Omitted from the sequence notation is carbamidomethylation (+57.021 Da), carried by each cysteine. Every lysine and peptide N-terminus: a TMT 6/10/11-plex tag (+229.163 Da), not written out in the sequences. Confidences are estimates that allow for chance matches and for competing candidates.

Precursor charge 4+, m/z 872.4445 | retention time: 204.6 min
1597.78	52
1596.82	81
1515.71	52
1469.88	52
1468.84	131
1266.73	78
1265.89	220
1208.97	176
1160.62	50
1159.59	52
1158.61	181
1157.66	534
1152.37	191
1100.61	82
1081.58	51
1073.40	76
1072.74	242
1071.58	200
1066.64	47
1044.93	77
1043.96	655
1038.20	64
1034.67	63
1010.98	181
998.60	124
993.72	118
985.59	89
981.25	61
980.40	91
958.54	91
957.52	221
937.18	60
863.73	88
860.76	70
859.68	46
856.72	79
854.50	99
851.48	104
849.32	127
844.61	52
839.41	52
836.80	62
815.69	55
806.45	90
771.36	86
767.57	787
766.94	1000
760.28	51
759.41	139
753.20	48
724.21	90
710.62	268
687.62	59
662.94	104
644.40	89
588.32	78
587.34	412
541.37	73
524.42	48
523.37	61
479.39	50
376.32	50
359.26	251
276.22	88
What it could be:
1. M[+15.9949]QHLNPDPQLIPDQITTDINPECLVSPR: probable
Modified residues: oxidation on M1 | Molecular formula: C147[13C]4H245N40[15N]O49S2 | Calculated monoisotopic mass: 3485.7486 Da | Explained intensity: 43% | Bonds covered: 11 of 27 | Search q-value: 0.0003 | Organism: Rattus norvegicus | Measured neutral mass: 3485.749 Da | Stretches of unproven order: M1-D7, P8-L10, D13-Q14, T17-D18, P21-V25, S26-R28
Annotation: 359.26 y(3), 479.39 y(8)(2+), 541.37 b(7)(2+), 710.62 b(10)(2+), 766.94 b(11)(2+), 815.69 b(12)(2+), 851.48 b(5)-18, 937.18 b(14)(2+), 957.52 y(8), 958.54 y(8)+i, 993.72 b(15)(2+), 1034.67 y(18)(2+), 1043.96 b(16)(2+), 1071.58 y(9), 1081.58 b(7), 1152.37 b(18)(2+), 1208.97 b(19)(2+), 1265.89 b(20)(2+), 1596.82 y(14)-18, 1597.78 y(14)-18+i

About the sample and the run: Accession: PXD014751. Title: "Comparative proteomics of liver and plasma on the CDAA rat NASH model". The sample material stems from Rattus norvegicus. The sample: strain: Han Wistar (RjHan:WI); time: 12 weeks on diet; diet: CDAA and CSAA animals mixed in one TMT plex. The sample was digested using trypsin. Spectra from Orbitrap Fusion Lumos, fragmentation method CID. MS2 resolution: low (0.5 m/z tolerance).